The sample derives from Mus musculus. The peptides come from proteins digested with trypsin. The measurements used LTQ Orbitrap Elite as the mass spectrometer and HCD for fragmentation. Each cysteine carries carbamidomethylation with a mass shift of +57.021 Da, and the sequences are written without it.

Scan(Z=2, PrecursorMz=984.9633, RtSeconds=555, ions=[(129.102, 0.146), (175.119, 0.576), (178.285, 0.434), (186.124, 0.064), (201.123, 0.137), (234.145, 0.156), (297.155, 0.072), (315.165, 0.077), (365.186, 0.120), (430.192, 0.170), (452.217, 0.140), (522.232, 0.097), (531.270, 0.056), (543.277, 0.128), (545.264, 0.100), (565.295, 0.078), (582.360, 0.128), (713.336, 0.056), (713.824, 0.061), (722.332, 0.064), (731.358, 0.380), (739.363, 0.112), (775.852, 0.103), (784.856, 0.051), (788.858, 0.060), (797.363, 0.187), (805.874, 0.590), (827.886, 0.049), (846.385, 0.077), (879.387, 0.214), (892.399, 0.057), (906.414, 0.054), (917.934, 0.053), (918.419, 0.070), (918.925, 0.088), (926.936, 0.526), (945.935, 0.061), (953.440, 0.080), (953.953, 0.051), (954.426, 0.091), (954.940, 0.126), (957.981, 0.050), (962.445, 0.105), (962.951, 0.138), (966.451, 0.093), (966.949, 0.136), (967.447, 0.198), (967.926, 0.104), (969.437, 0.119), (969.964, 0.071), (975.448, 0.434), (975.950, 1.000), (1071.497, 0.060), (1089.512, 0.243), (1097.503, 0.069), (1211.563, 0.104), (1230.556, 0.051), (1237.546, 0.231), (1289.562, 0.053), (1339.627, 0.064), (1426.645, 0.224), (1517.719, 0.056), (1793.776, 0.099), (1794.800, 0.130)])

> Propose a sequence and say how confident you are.
GKEDISQNKDDSSLSMSK, almost certain, 99%

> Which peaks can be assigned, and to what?
234.145: y2 +SK | 365.186: y3 +M | 452.217: y4 +S | 565.295: y5 +L | 739.363: y7 +SS | 969.437: y9 +DD | 1097.503: y10 +K | 1211.563: y11 +N | 1339.627: y12 +Q | 1426.645: y13 +S | 713.824: y13^2 | 827.886: y15^2 +DI | 892.399: y16^2 +E | 186.124: b2 +GK | 315.165: b3 +E | 430.192: b4 +D | 543.277: b5 +I | 1230.556: b11 | 1517.719: b14 +SSL | 129.102: y1-18 | 722.332: y7-17 | 297.155: b3-18 | 975.950: p-18^2

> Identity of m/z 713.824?
m/z 713.824 = y13^2; the last 13 residues (SQNKDDSSLSMSK), charge 2+.

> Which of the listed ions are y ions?
y2, y3, y4, y5, y7, y9, y10, y11, y12, y13, y15 and y16.

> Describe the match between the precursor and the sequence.
The calculated m/z is 984.9626, so the error is +0.7 ppm.